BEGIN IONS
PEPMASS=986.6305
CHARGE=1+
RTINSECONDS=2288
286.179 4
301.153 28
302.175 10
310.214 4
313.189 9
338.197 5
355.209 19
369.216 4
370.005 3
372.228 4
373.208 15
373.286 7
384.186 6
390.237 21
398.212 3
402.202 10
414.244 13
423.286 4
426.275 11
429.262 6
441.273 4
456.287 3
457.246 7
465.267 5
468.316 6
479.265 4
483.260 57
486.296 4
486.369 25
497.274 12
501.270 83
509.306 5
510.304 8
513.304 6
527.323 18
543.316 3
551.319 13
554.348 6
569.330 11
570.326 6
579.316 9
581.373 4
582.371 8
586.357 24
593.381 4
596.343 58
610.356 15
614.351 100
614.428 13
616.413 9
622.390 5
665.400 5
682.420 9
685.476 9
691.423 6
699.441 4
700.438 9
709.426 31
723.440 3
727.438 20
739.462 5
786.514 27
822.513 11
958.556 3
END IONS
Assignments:
373.286 → y3
486.369 → y4
614.428 → y5
685.476 → y6
786.514 → y7
302.175 → b3
373.208 → b4
501.270 → b5
614.351 → b6
727.438 → b7
355.209 → b4-H2O
483.260 → b5-H2O
596.343 → b6-H2O
709.426 → b7-H2O
822.513 → b8-H2O
586.357 → a6
699.441 → a7
301.153 → int TAQ
313.189 → int AQI
414.244 → int TAQI
426.275 → int AQIL
468.316 → int QILL
Sequence: TVTAQILLK
Match probability: 0.99
Calculated monoisotopic mass: 985.6172 Da
Error: +6.1 ppm
Explained intensity: 67%
Organism: Homo sapiens
Neutral mass: 985.623 Da

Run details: Organism: Homo sapiens. Sample conditions: material: pancreatic islets; clinical group: non-diabetic donor; treatment: none (untreated); extract: HLA class I-bound peptides (W6/32 immunoprecipitation). No protease was added before measurement. The peptides were measured on timsTOF SCP.